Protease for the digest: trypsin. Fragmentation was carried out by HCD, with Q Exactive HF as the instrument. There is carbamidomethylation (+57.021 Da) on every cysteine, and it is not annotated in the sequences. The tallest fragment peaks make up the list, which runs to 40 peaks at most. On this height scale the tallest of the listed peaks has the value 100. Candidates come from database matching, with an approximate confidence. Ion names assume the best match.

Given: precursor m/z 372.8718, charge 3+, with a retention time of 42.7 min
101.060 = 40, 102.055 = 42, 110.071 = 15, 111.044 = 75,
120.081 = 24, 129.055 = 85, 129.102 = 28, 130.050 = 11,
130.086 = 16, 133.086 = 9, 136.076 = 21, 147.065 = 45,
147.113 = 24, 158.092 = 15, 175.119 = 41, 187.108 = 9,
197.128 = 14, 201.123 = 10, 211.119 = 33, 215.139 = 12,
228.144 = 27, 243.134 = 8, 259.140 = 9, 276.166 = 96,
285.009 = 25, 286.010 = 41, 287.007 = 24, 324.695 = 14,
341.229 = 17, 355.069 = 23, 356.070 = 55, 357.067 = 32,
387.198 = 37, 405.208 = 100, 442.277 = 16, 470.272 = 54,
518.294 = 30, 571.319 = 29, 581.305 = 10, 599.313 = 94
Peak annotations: 175.119 -> y(1), 276.166 -> y(2), 405.208 -> y(3), 518.294 -> y(4), 228.144 -> b(2), 341.229 -> b(3), 470.272 -> b(4), 599.313 -> b(5), 158.092 -> y(1)-NH3, 259.140 -> y(2)-NH3, 387.198 -> y(3)-H2O, 211.119 -> b(2)-NH3, 581.305 -> b(5)-H2O, 442.277 -> a(4), 571.319 -> a(5), 215.139 -> LE-CO internal, 243.134 -> LE internal, 102.055 -> imm E
Assignment: ARLEELETR
Confidence: very strong
PTMs: none | Molecular formula: C46H81N15O17 | Precursor mass error: +0.1 ppm | Intensity explained: 51% | Bonds covered: 7 of 8 | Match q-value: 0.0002 | Residues the ladder does not order: A1-R2